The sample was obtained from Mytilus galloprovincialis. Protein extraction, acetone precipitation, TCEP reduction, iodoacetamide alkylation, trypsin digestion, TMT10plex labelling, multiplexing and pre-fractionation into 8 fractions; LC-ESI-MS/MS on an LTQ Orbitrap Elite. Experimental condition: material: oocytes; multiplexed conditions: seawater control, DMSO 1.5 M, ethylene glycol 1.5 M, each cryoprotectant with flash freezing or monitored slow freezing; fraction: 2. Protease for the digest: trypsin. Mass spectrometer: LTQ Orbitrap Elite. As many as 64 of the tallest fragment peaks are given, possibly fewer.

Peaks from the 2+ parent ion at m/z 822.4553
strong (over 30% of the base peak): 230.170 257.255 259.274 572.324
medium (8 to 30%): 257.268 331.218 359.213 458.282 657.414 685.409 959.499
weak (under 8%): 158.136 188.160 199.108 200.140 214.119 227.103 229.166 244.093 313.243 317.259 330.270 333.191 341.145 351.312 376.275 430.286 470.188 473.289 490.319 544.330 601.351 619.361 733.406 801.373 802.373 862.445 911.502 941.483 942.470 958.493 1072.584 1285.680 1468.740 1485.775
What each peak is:
376.275,y1+ +K[+229.1629]
490.319,y2+ +N
619.361,y3+ +E
733.406,y4+ +N
862.445,y5+ +E
959.499,y6+ +P
1072.584,y7+ +L
359.213,b1+ +[+229.1629]-E
458.282,b2+ +V
572.324,b3+ +N
685.409,b4+ +L
911.502,b6+ +PE
473.289,y2-NH3+
601.351,y3-H2O+
941.483,y6-H2O+
942.470,y6-NH3+
331.218,a1+
430.286,a2+
544.330,a3+
657.414,a4+
199.108,internal PE-CO
214.119,internal VN
227.103,internal PE
244.093,internal EN
341.145,internal PEN
470.188,internal PENE
230.170,whole tag
Candidates, best first:
* [+229.1629]-EVNLPENENK[+229.1629] (almost certain, 99%)
PTMs: a TMT 6/10/11-plex tag on the N-terminus and a TMT 6/10/11-plex tag on K10; Share of listed intensity explained: 54%; Precursor neutral mass: 1642.896 Da; Residues whose order the peaks leave open: none